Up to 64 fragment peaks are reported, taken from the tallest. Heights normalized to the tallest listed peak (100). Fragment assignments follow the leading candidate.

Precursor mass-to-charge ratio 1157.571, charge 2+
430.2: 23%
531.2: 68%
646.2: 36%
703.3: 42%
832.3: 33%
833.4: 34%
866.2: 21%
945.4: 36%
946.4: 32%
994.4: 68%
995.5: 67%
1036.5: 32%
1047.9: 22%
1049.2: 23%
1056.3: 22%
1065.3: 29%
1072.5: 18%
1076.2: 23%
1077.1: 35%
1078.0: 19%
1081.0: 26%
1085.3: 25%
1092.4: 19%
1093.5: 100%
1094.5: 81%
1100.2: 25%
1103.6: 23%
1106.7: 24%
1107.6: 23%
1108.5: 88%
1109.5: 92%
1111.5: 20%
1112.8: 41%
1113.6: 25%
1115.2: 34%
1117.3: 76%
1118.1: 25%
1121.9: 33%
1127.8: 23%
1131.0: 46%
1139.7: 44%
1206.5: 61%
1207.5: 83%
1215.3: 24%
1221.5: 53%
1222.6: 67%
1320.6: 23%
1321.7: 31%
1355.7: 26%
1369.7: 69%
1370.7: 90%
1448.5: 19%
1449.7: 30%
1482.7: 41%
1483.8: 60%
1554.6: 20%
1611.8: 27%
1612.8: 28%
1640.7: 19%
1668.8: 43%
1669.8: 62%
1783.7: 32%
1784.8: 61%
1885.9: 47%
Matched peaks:
531.2: y(4)
646.2: y(5) +D
832.3: y(7) +AD
945.4: y(8) +I
1108.5: y(9) +Y
1221.5: y(10) +L
1320.6: y(11) +V
1611.8: y(13) +YQ
430.2: b(2) +[TMT6plex]-AE
703.3: b(5) +GSE
866.2: b(6) +Y
994.4: b(7) +Q
1093.5: b(8) +V
1206.5: b(9) +L
1369.7: b(10) +Y
1482.7: b(11) +I
1668.8: b(13) +AD
1783.7: b(14) +D
1094.5: b(8) iso1
1612.8: y(13) iso1
Putative peptide: [TMT6plex]-AEGSEYQVLYIADDNEIR [99%]
Modified residues: a TMT 6/10/11-plex tag on the N-terminus
Elemental formula: C98[13C]4H157N24[15N]O36
Intensity explained: 38%
Bonds covered: 10 of 17
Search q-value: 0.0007
Protein match: Prolow-density lipoprotein receptor-related protein 1 (Lrp1, Q91ZX7)
Observed mass: 2313.127 Da
Stretches of unproven order: A1-E2, G3-E5, A12-D13, N15-R18

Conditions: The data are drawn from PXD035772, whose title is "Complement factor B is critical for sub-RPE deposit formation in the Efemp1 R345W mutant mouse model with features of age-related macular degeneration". Organism of origin: Mus musculus. The peptides come from proteins digested with trypsin. Instrument and fragmentation method: Orbitrap Fusion Lumos, CID. Fragment tolerance: 0.5 m/z.